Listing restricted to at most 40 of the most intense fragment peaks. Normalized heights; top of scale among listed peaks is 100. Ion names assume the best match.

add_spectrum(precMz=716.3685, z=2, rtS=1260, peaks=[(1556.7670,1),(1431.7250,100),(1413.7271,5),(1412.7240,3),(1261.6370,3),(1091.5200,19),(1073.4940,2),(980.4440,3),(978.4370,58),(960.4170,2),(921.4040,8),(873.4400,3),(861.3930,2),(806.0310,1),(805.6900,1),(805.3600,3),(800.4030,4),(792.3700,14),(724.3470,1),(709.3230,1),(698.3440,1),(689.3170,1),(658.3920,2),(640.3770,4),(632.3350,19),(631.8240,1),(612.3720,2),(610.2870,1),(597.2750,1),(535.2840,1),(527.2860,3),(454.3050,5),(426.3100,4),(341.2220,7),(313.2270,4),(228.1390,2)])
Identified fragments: y5 (535.2840), y6 (632.3350), y7 (792.3700), y8 (921.4040), y9 (978.4370), y10 (1091.5200), y12 (1261.6370), b3 (228.1390), b4 (341.2220), b5 (454.3050), b7 (640.3770), b8 (800.4030), y9-H2O (960.4170), y10-H2O (1073.4940), a4 (313.2270), a5 (426.3100), a7 (612.3720), prec (1431.7250)
Hits:
1) LGGLIGQ(deam)C(cam)PGTTTR | 0.99
Modified residues: deamidation on Q7 and carbamidomethylation on C8
Molecular formula: C59H102N18O21S
Precursor error: +2.6 ppm
Intensity explained: 88%
Cleavages seen: 8 of 13
Neutral mass: 1430.722 Da
Residues the ladder does not order: L1-G2, G10-R14

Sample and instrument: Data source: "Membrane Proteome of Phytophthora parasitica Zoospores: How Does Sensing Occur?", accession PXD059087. Taxon: Phytophthora nicotianae. Experimental condition: material: zoospore flagella membrane fraction; time: zoospore stage; medium: V8 liquid medium, then 2% water agar for 7 days, zoospores released in water; extract: membrane-enriched (Mem-PER), SDS-PAGE gel band in-gel tryptic digest. Digestion enzyme: trypsin. Recorded on timsTOF Pro.